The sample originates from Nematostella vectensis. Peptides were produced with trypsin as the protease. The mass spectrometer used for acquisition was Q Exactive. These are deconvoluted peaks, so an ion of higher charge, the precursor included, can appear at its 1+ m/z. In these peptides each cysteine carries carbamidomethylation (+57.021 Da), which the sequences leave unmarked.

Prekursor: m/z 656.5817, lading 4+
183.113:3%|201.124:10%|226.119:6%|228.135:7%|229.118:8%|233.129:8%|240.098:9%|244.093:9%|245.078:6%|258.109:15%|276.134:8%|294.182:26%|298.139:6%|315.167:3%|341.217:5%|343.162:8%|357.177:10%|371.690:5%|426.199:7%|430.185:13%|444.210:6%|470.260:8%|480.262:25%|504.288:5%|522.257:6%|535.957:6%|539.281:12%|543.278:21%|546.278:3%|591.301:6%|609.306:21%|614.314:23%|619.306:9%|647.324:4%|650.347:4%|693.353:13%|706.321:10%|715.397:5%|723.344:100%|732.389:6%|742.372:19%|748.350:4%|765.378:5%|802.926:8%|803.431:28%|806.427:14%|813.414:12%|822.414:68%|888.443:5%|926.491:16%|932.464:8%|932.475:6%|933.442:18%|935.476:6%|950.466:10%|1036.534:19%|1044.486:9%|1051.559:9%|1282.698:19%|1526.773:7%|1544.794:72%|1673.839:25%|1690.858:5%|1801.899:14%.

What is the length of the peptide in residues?
A total of 22 residues.

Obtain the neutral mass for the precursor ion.
Applying (m/z − 1.00728) × 4 yields 2622.298 Da.

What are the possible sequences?
ADKDLAQALKLDFDEQVNEWFK - almost certain, 99%

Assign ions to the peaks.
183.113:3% [?]|201.124:10% [internal-DL-CO]|226.119:6% [?]|228.135:7% [internal-QV]|229.118:8% [internal-DL]|233.129:8% [?]|240.098:9% [internal-EQ-H2O]|244.093:9% [internal-NE]|245.078:6% [internal-DE]|258.109:15% [internal-EQ]|276.134:8% [?]|294.182:26% [y2]|298.139:6% [b3-NH3]|315.167:3% [b3]|341.217:5% [?]|343.162:8% [internal-VNE]|357.177:10% [internal-EQV]|371.690:5% [b7 2+]|426.199:7% [?]|430.185:13% [?]|444.210:6% [?]|470.260:8% [?]|480.262:25% [y3]|504.288:5% [?]|522.257:6% [?]|535.957:6% [?]|539.281:12% [?]|543.278:21% [b5]|546.278:3% [?]|591.301:6% [y4-H2O]|609.306:21% [y4]|614.314:23% [b6]|619.306:9% [?]|647.324:4% [?]|650.347:4% [?]|693.353:13% [?]|706.321:10% [y5-NH3]|715.397:5% [b13 2+]|723.344:100% [y5]|732.389:6% [?]|742.372:19% [b7]|748.350:4% [?]|765.378:5% [?]|802.926:8% [?]|803.431:28% [?]|806.427:14% [?]|813.414:12% [b8]|822.414:68% [y6]|888.443:5% [?]|926.491:16% [b9]|932.464:8% [y7-H2O]|932.475:6% [?]|933.442:18% [y7-NH3]|935.476:6% [?]|950.466:10% [y7]|1036.534:19% [?]|1044.486:9% [?]|1051.559:9% [?]|1282.698:19% [b12]|1526.773:7% [b14-H2O]|1544.794:72% [b14]|1673.839:25% [b15]|1690.858:5% [?]|1801.899:14% [b16].

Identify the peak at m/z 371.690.
m/z: 371.690 | Ion: b7 2+ | Description: the first 7 residues (ADKDLAQ), charge 2+